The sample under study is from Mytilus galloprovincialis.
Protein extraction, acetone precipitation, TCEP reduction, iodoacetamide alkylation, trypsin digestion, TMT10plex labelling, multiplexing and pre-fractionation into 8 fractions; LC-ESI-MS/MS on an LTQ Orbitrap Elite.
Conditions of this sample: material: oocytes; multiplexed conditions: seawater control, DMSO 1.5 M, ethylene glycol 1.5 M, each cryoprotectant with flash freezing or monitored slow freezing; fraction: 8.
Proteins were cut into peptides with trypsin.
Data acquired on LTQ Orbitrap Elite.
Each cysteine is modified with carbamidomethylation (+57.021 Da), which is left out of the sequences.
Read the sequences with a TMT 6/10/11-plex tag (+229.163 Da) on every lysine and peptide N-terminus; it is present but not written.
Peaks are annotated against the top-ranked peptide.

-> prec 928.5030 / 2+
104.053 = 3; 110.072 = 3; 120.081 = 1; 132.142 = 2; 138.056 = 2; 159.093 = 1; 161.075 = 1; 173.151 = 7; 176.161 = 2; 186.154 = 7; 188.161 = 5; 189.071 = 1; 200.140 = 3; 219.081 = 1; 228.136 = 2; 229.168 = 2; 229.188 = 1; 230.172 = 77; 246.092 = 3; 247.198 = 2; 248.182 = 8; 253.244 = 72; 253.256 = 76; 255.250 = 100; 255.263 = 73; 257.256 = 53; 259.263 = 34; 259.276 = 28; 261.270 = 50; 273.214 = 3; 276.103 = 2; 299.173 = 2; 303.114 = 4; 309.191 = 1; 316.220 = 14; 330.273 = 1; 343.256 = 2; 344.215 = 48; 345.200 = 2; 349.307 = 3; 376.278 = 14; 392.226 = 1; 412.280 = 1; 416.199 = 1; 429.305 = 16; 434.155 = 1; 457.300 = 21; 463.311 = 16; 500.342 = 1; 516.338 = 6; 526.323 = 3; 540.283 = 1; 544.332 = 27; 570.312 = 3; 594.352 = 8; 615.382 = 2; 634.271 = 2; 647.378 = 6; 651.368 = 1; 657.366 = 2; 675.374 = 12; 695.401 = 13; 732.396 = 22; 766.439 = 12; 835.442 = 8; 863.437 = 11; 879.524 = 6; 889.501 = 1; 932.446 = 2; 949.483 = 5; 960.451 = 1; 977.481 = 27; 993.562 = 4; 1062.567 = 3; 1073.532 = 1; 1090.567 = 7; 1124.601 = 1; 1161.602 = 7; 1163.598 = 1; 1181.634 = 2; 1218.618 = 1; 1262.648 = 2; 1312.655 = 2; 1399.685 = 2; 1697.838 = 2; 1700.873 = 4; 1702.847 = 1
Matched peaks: 104.05 (immonium M), 230.17 (tag ion), 276.10 (internal SMG), 299.17 (internal NLA), 303.11 (internal GMN), 316.22 (a1), 344.22 (b1), 376.28 (y1), 416.20 (internal GMNL), 429.31 (a2), 434.16 (internal MGMN), 457.30 (b2), 463.31 (y2), 516.34 (a3), 526.32 (b3-H2O), 544.33 (b3), 594.35 (y3), 647.38 (a4), 657.37 (b4-H2O), 675.37 (b4), 695.40 (y4), 732.40 (b5), 766.44 (y5), 835.44 (a6), 863.44 (b6), 879.52 (y6), 949.48 (a7), 960.45 (b7-NH3), 977.48 (b7), 993.56 (y7), 1062.57 (a8), 1073.53 (b8-NH3), 1090.57 (b8), 1124.60 (y8), 1161.60 (b9), 1181.63 (y9), 1262.65 (b10)
Candidate: NLSMGMNLATMSK [confident]
Calculated monoisotopic mass: 1854.9771 Da; Intensity explained: 42%; Bonds covered: 12 of 12; Protein: DNA sliding clamp PCNA (MGAL_10B035021, A0A8B6DWP9)